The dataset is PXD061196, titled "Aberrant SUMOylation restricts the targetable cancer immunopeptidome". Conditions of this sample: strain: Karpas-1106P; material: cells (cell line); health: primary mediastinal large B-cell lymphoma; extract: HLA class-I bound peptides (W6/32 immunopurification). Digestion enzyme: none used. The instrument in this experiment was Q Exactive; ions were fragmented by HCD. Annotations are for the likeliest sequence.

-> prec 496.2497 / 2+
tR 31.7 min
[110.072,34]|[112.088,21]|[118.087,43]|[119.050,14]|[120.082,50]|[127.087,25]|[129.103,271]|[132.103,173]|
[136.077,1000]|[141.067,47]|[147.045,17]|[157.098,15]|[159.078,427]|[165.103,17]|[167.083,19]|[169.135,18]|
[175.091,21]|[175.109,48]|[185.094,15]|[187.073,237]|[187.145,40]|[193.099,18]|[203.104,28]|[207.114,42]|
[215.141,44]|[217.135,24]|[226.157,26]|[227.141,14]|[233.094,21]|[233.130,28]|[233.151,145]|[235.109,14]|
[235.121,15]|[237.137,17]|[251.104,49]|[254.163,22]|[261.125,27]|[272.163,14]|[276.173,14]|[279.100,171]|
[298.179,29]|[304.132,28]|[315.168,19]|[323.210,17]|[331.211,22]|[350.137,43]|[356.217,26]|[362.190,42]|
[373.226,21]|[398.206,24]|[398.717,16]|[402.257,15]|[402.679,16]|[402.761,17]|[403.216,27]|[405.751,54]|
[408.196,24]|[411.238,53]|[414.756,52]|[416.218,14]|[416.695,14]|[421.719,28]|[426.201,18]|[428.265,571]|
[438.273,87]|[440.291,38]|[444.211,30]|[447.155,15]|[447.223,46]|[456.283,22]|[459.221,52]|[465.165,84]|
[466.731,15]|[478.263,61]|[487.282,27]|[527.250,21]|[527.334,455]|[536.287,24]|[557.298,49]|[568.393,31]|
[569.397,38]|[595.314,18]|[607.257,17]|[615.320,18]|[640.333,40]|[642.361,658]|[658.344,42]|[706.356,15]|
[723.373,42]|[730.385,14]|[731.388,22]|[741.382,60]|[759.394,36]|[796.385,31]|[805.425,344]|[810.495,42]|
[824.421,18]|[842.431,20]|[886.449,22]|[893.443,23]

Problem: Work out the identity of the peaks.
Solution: 118.087 [y1], 175.109 [y2], 331.211 [y3], 428.265 [y4], 527.334 [y5], 642.361 [y6], 805.425 [y7], 403.216 [y7^2+], 187.073 [b2], 350.137 [b3], 465.165 [b4], 157.098 [y2-18], 411.238 [y4-17], 447.155 [b4-18], 159.078 [a2], 207.114 [int(AY-28)], 235.109 [int(AY)], 251.104 [int(YD-28)], 254.163 [int(PR)], 279.100 [int(YD)], 112.088 [imm. R-17], 136.077 [imm. Y]

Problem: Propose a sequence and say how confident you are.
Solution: DAYDVPRGV
Match probability: 99%
Also possible: none found